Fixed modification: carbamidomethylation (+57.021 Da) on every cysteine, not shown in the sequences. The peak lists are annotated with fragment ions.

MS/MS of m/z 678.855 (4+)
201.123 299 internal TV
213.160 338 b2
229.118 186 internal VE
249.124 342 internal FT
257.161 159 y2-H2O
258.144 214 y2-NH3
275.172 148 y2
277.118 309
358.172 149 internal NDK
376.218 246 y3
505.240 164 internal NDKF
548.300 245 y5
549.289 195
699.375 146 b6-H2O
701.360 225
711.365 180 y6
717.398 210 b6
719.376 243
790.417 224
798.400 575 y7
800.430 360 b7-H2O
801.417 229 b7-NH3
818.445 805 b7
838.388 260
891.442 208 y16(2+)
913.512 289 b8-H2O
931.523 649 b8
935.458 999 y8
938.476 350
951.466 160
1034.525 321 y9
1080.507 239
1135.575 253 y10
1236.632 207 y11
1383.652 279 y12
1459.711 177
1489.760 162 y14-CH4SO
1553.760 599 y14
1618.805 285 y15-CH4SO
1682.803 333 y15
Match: VINDKFTIVEGLM[Oxidation]TTVHSYTATQK (99%)
Mods: oxidation on M13; Theoretical neutral mass: 2711.3840 Da; Share of listed intensity explained: 80%; Bonds covered: 16 of 23; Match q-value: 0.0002; Source protein: Glyceraldehyde-3-phosphate dehydrogenase (BJF96_g223, A0A2J8EG89); Species: Verticillium dahliae; Stretches of unproven order: V1-I2, N3-F6, G11-L12, T20-A21, Q23-K24

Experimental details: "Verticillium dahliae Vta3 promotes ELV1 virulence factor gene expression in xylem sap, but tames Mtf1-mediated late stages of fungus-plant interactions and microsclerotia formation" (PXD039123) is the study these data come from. The sample was taken from Verticillium dahliae JR2. Sample details: strain: JR2; material: mycelium; medium: potato dextrose medium; time: 5 days growth; extract: GFP-Trap pull-down eluate. For digestion, trypsin was used. Instrument: Q Exactive HF. Note that fragments of known charge are reported as if singly charged.